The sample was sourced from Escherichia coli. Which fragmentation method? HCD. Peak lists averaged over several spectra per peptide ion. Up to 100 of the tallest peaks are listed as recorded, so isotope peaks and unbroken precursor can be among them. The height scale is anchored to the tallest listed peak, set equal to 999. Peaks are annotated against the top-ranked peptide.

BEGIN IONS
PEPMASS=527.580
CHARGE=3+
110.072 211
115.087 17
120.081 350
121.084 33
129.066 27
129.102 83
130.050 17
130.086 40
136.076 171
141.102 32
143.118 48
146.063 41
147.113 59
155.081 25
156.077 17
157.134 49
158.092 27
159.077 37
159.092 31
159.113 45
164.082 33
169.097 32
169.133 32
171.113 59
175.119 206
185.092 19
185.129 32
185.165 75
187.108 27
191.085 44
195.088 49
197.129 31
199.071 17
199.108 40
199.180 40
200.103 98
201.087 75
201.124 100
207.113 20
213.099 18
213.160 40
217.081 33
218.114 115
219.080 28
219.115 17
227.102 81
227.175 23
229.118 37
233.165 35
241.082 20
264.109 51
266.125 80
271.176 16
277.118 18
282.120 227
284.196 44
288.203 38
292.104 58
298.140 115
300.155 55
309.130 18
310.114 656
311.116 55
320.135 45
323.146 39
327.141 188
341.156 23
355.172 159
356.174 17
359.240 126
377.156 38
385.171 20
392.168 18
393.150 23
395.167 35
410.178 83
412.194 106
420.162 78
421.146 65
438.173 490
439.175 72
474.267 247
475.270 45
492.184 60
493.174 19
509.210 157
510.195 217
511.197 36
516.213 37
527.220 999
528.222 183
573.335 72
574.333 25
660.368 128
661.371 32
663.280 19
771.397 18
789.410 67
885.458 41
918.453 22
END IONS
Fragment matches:
- 120.081: F immonium
- 474.267: y4
- 175.119: y1
- 660.368: y6
- 359.240: y3
- 298.140: internal-PEA
- 573.335: y5
- 789.410: y7
- 300.155: internal-DAI
- 475.270: y4 iso1
- 191.085: a2
- 288.203: y2
- 516.213: b5
- 121.084: F immonium iso1
- 661.371: y6 iso1
- 219.080: b2
- 158.092: y1-NH3
- 574.333: y5 iso1
- 918.453: y8
- 385.171: internal-SPEA
- 663.280: b6
- 771.397: y7-H2O
- 271.176: y2-NH3
ID: MSPEAFEESVDAIR (0.99)
Calculated mass: 1579.7188 Da; Intensity explained: 21%; Taxon: Escherichia coli; Residues the ladder does not order: M1-S2, P3-A5